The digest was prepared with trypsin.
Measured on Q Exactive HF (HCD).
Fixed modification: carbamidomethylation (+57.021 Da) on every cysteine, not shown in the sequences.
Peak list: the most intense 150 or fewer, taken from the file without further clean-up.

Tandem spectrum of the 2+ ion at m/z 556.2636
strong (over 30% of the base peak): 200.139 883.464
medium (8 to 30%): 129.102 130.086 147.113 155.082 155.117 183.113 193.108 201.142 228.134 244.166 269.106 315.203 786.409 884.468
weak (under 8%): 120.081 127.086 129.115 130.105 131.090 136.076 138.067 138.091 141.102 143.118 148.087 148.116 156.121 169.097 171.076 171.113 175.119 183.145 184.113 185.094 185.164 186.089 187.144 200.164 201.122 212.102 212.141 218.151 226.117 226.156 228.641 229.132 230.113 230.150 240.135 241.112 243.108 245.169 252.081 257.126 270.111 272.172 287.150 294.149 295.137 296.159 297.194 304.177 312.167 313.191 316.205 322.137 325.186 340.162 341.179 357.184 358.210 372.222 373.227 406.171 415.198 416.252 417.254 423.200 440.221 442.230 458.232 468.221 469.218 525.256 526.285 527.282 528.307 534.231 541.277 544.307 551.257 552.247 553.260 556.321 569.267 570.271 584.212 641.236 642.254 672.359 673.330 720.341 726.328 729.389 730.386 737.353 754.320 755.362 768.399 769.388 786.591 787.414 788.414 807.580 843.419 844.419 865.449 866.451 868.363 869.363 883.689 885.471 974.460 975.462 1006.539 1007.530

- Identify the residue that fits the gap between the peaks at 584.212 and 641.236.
  Between the peaks lies a gap of 57.024, matching glycine (G), for which the residue mass is 57.021.

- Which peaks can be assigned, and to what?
  147.11: y1 +K | 244.17: y2 +P | 358.21: y3 +N | 528.31: y5 +GL | 843.42: y8 +AED | 974.46: y9 +M | 269.11: b2 +HM | 584.21: b5 +AED | 641.24: b6 +G | 754.32: b7 +L | 868.36: b8 +N | 129.10: y1-18 | 130.09: y1-17 | 226.16: y2-18 | 341.18: y3-17 | 755.36: y7-17 | 322.14: b3-18 | 241.11: a2 | 726.33: a7 | 130.11: y1-18 iso1 | 131.09: y1-17 iso1 | 148.12: y1 iso1 | 245.17: y2 iso1 | 270.11: b2 iso1 | 844.42: y8 iso1 | 869.36: b8 iso1 | 975.46: y9 iso1

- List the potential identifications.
  HMAEDGLNPK
Estimated confidence: 0.99
Probable second peptide in the scan: NLPGGQQTPAK, charge 2, m/z 555.80; its peaks: 218.15: y2 | 228.13: b2 | 315.20: y3 | 325.19: b3 | 416.25: y4 | 544.31: y5 | 729.39: y7 | 786.41: y8 | 883.46: y9